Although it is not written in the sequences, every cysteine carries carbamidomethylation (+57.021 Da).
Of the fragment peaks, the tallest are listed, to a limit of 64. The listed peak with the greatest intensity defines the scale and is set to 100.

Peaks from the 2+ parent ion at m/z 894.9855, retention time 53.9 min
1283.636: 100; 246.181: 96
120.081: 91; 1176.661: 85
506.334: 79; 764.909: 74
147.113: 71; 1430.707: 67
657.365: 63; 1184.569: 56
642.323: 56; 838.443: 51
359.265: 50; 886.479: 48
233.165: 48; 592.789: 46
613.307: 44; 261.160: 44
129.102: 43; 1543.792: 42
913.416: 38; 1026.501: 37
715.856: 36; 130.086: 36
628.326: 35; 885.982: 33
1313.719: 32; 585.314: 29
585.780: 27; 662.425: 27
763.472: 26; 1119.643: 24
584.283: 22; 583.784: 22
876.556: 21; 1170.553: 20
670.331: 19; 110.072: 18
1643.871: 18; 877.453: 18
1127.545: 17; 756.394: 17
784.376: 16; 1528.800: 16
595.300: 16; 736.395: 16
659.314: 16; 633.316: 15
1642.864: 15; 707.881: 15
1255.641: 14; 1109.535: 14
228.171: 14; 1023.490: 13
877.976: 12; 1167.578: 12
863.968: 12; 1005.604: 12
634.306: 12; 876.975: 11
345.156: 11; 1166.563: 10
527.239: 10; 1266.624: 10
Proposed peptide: IFGGTHGNELTGVFLVK
Confidence in the match: 0.99
PTMs: none
Calculated mass: 1787.9570 Da
Mass error: -0.3 ppm
Backbone bonds with an ion: 16 of 16
Peak identities:
147.11 → y1
246.18 → y2
359.27 → y3
506.33 → y4
662.43 → y6
763.47 → y7
876.56 → y8
1005.60 → y9
1119.64 → y10
1176.66 → y11
1313.72 → y12
657.37 → y12 2+
707.88 → y13 2+
736.40 → y14 2+
1528.80 → y15
764.91 → y15 2+
838.44 → y16 2+
261.16 → b2
613.31 → b6
670.33 → b7
784.38 → b8
913.42 → b9
1026.50 → b10
1127.55 → b11
1184.57 → b12
592.79 → b12 2+
1283.64 → b13
642.32 → b13 2+
1430.71 → b14
715.86 → b14 2+
1543.79 → b15
1642.86 → b16
129.10 → y1-H2O
130.09 → y1-NH3
228.17 → y2-H2O
756.39 → y15-NH3 2+
595.30 → b6-H2O
1109.54 → b11-H2O
1166.56 → b12-H2O
583.78 → b12-H2O 2+
633.32 → b13-H2O 2+
233.17 → a2
585.31 → a6
1255.64 → a13
885.98 → parent-H2O 2+
886.48 → parent-NH3 2+
110.07 → Imm-H
120.08 → Imm-F
584.28 → b12-H2O 2+ isotope
1643.87 → b16 isotope

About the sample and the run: Species of origin: Homo sapiens. Precursor fragmentation: HCD.